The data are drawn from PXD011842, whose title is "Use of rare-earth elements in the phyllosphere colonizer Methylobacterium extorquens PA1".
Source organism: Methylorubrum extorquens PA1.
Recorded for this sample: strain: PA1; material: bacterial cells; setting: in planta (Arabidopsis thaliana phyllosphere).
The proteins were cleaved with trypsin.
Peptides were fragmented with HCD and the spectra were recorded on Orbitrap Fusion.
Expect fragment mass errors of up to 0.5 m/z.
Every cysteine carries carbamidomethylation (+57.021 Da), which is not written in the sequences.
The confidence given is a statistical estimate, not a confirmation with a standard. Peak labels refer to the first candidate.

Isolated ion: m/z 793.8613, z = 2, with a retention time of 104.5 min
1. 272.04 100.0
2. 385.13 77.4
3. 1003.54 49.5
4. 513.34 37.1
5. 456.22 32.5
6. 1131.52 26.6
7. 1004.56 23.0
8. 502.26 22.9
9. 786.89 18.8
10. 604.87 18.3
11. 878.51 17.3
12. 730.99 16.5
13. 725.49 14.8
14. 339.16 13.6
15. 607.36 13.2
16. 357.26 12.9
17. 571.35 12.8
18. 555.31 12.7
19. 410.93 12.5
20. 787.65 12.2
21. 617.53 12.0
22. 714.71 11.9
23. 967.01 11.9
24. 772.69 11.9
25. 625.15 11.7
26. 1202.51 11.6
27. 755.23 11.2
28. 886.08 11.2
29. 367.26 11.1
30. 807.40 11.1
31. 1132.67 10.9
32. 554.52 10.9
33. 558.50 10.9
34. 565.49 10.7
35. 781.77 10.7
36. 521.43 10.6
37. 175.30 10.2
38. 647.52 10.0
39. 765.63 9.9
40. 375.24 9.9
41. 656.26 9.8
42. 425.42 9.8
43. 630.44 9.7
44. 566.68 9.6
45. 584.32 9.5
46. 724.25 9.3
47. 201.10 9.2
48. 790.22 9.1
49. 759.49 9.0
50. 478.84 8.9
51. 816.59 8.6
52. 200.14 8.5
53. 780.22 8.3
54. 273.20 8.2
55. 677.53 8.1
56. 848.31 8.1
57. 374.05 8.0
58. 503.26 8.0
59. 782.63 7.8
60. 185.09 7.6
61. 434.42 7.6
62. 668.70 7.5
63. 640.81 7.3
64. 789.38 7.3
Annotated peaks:
272.04: b2
357.26: a3
367.26: b3-H2O
374.05: y3
385.13: b3
456.22: b4
502.26: y8^2+
513.34: b5
584.32: b6
647.52: y5
789.38: y6-H2O
807.40: y6
1003.54: y8
1004.56: y8 13C
1131.52: y10
1132.67: y10 13C
1202.51: y11
Candidate peptides:
* [Carbamyl]-DLLAGAPVCCLMSH | very likely, 90%
Mods: carbamylation on the N-terminus; Theoretical neutral mass: 1585.7051 Da; Backbone bonds with an ion: 8 of 13; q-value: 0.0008; Neutral mass: 1585.708 Da